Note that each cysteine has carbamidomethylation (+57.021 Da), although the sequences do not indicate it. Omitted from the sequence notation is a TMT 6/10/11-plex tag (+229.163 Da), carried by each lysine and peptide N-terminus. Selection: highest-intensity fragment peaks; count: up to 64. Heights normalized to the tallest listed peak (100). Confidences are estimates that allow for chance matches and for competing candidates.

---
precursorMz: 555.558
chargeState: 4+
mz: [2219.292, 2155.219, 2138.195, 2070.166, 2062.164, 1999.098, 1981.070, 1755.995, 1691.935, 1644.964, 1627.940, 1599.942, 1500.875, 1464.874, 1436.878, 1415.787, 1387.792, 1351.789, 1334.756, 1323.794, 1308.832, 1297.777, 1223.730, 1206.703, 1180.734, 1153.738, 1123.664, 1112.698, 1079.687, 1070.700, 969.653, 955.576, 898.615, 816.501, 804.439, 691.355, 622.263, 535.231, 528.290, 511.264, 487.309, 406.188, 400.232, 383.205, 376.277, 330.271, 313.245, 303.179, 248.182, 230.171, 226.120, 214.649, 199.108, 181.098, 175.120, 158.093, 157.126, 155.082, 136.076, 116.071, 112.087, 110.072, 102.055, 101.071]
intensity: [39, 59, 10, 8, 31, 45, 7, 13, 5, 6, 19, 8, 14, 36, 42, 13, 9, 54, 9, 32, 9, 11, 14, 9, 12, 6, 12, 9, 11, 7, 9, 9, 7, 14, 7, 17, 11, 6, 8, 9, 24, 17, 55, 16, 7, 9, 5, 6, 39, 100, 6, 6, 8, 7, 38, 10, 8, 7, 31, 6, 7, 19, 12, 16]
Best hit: NKDRPAM[Oxidation]QLYQPGAR
Chance of being right: 0.99
Mods: oxidation on M7 | Formula: C90[13C]8H161N27[15N]2O27S | Calculated mass: 2218.2047 Da | Organism: Homo sapiens | Measured neutral mass: 2218.203 Da | Order not fixed by the main ion series: N1-D3, R4-Q8, G13-A14
Ion assignments: 101.07 = immonium Q | 112.09 = immonium R-NH3 | 136.08 = immonium Y | 158.09 = y(1)-NH3 | 175.12 = y(1) | 226.12 = internal-PGA | 230.17 = cleaved tag | 303.18 = y(3) | 383.21 = y(4)-NH3 | 400.23 = y(4) | 511.26 = y(5)-NH3 | 528.29 = y(5) | 691.36 = y(6) | 804.44 = y(7) | 816.50 = b(3) | 955.58 = b(4)-NH3 | 1123.66 = b(6)-NH3 | 1223.73 = b(7)-CH4SO | 1351.79 = b(8)-CH4SO | 1387.79 = a(8) | 1415.79 = b(8) | 1464.87 = b(9)-CH4SO | 1627.94 = b(10)-CH4SO | 1691.94 = b(10) | 1756.00 = b(11)-CH4SO

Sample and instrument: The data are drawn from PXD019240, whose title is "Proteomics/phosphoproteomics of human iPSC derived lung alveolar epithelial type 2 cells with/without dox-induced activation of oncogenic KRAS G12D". Taxonomy: Homo sapiens. Experimental condition: strain: iPSC line with NKX2-1 GFP and SFTPC tdTomato reporters; material: iPSC-derived alveolar epithelial type 2 cells; genotype: doxycycline-inducible KRAS G12D in AAVS1; extract: whole proteome; tmt mix: doxycycline vs vehicle. Proteolysis was carried out with trypsin. These spectra were measured on Q Exactive HF-X. Fragment m/z values are singly charged equivalents where a charge could be assigned, and as recorded otherwise.